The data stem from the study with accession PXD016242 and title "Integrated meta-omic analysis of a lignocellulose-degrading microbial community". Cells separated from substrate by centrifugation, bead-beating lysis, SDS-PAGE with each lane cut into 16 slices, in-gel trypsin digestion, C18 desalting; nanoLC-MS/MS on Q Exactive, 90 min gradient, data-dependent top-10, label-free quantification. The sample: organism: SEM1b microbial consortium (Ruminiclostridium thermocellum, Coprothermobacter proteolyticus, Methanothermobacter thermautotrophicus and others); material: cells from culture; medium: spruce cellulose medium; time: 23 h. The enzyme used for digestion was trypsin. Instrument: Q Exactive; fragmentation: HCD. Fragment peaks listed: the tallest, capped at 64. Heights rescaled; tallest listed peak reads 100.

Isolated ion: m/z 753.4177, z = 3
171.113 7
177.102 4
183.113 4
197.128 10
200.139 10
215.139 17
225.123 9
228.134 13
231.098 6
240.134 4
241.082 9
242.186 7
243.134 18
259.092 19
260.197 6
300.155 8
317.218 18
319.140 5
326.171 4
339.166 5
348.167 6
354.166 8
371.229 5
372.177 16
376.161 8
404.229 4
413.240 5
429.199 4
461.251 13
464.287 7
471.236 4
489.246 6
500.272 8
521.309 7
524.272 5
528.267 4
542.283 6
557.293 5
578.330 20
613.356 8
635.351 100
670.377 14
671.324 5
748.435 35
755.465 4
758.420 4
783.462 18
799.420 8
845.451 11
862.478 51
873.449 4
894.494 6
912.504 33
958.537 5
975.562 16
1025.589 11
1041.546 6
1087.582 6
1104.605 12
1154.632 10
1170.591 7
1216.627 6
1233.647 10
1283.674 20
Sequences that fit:
- IKEELGIEIEELNLGGGFGIK (firm)
Modifications: none; Elemental formula: C102H168N24O33; Theoretical neutral mass: 2257.2206 Da; Precursor error: +4.7 ppm; Intensity explained: 83%; Backbone bonds with an ion: 18 of 20; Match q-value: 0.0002; Source protein: Diaminopimelate decarboxylase (lysA, A3DD89); Protein positions: 233-253; Species: Acetivibrio thermocellus; Order taken from the database: I1-K2, I20-K21
Interpreted peaks:
mz,ion
260.197,y2
317.218,y3
464.287,y4
521.309,y5
578.330,y6
635.351,y7
748.435,y8
862.478,y9
975.562,y10
1104.605,y11
1233.647,y12
242.186,b2
371.229,b3
500.272,b4
613.356,b5
670.377,b6
783.462,b7
912.504,b8
1025.589,b9
1154.632,b10
1283.674,b11
845.451,y9-NH3
958.537,y10-NH3
1087.582,y11-NH3
1216.627,y12-NH3
894.494,b8-H2O
755.465,a7
171.113,internal LG
200.139,internal LN-CO
215.139,internal EL-CO
225.123,internal EL-H2O
228.134,internal LN
231.098,internal EE-CO
241.082,internal EE-H2O
243.134,internal EL
259.092,internal EE
300.155,internal ELG
319.140,internal GGGF
354.166,internal EEL-H2O
372.177,internal EEL
413.240,internal ELGI
429.199,internal EELG